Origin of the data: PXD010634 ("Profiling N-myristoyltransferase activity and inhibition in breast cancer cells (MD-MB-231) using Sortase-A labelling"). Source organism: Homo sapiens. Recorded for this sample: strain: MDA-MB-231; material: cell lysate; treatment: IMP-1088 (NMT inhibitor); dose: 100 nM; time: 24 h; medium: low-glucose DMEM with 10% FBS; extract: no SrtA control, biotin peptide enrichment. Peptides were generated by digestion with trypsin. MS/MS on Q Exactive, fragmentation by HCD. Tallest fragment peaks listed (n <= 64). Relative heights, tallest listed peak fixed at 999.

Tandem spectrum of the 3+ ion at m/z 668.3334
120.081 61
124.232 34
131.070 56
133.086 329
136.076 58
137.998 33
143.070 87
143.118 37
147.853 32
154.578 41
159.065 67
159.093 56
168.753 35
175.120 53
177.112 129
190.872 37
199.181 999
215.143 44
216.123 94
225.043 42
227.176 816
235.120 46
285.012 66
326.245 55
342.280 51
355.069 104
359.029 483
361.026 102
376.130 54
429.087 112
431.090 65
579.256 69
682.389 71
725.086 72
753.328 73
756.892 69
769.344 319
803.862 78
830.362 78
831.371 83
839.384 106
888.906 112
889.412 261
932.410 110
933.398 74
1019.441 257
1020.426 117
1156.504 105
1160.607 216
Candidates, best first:
1. LLVATTFTHSYPFC[Carbamidomethyl]W[Trp->Kynurenin]R	highly likely
Formula: C94H135N23O24S | Error: +0.6 ppm | Matched intensity: 50% | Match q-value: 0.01 | Neutral mass: 2001.978 Da
Peak assignments:
175.12 y(1)
769.34 y(5)
932.41 y(6)
1019.44 y(7)
1156.50 y(8)
753.33 y(11)^2
803.86 y(12)^2
839.38 y(13)^2
888.91 y(14)^2
227.18 b(2)
326.25 b(3)
199.18 a(2)
120.08 imm F
136.08 imm Y
159.09 imm W